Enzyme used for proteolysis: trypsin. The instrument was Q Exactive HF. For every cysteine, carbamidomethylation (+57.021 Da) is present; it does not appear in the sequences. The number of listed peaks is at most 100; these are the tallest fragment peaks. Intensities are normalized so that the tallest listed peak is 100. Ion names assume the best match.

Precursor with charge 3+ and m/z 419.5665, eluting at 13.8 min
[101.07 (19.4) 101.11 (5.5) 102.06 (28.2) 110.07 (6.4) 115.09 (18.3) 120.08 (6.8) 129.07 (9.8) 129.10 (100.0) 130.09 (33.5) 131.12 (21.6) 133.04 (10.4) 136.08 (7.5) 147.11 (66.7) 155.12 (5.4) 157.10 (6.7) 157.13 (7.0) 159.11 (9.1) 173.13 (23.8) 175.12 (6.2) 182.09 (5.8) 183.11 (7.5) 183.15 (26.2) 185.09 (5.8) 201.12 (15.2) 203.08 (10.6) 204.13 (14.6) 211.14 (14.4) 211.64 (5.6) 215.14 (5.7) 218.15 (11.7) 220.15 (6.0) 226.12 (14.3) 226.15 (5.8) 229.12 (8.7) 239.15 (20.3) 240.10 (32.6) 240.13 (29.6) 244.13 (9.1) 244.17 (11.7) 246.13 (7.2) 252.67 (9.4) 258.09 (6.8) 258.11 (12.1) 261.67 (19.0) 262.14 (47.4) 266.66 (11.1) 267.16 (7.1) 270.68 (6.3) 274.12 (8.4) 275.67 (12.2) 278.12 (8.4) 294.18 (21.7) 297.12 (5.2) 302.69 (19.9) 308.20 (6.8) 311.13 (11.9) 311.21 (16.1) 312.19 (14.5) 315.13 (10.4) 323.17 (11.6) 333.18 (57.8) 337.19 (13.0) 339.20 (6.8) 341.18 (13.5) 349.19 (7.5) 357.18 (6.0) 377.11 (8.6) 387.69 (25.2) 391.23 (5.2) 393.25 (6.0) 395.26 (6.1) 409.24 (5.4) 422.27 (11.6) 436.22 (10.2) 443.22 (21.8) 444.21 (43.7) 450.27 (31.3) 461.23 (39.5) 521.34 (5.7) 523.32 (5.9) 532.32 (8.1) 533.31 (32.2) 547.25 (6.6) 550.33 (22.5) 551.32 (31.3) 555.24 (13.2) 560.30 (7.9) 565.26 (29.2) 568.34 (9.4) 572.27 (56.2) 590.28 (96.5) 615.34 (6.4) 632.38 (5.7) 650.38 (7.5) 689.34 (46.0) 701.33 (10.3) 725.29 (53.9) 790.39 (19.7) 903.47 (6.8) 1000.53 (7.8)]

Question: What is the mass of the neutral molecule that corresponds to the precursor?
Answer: The neutral mass is 1255.678 Da, from (m/z − 1.00728) × 3.

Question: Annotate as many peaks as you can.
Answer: y1-H2O = 129.10, y5 = 590.28, y1 = 147.11, y3 = 333.18, y5-H2O = 572.27, y2 = 262.14, y6 = 689.34, y4-NH3 = 444.21, y4 = 461.23, y1-NH3 = 130.09, internal-EQ-H2O = 240.10, b4-NH3 = 450.27, b5-NH3 = 551.32, b2-NH3 = 240.13, immonium E = 102.06, internal-PL-CO = 183.15, internal-TV-CO = 173.13, b5-H2O = 550.33, y4-H2O = 443.22, internal-PLT-H2O = 294.18, b2-H2O = 239.15, y7 = 790.39, a1 = 101.07, internal-TV = 201.12, internal-PLT = 312.19, internal-PL = 211.14, b3-NH3 = 337.19, b5-H2O++ = 275.67, internal-EQ = 258.11, internal-QAD = 315.13, b5 = 568.34, y2-H2O = 244.13, internal-VE = 229.12, y9 = 1000.53, internal-TV-H2O = 183.11, b6-NH3 = 650.38, b2-H2O++ = 120.08, y8 = 903.47, internal-VEQ = 357.18, internal-KP = 226.15, internal-LT = 215.14, immonium K = 101.11

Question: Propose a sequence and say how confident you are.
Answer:
  QKPLTVEQADK: 0.99